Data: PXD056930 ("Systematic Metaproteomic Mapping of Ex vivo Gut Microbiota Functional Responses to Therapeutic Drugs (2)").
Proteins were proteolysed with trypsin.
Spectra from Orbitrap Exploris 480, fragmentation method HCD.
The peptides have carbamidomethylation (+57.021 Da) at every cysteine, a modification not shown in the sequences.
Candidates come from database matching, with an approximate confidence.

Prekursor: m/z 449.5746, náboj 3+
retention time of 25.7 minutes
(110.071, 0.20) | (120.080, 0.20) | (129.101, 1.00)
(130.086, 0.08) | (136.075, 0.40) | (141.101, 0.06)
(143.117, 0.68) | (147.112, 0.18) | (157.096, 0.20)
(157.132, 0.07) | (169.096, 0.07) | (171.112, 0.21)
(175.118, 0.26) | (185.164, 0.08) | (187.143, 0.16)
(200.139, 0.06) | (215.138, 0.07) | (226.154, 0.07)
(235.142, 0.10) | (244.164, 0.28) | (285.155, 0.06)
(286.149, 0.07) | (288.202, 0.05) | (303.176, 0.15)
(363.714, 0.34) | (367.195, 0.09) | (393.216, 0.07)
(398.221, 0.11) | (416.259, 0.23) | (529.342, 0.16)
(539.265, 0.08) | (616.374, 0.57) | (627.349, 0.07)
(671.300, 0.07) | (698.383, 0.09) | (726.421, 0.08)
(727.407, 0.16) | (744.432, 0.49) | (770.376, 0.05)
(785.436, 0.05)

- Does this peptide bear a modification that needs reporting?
  Modifications to report: none.

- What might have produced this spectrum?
  GLVYEHQLYPK (0.99)

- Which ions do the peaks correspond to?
  129.101 y1-H2O
143.117 a2
136.075 immonium Y
244.164 y2
171.112 b2
110.071 immonium H
147.112 y1
539.265 y8(2+)
130.086 y1-NH3
393.216 y6(2+)
226.154 y2-H2O

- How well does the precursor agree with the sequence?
  By calculation the m/z is 449.5750, which means an error of -0.8 ppm.

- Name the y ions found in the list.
  y1, y2, y6 and y8.

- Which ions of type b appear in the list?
  b2.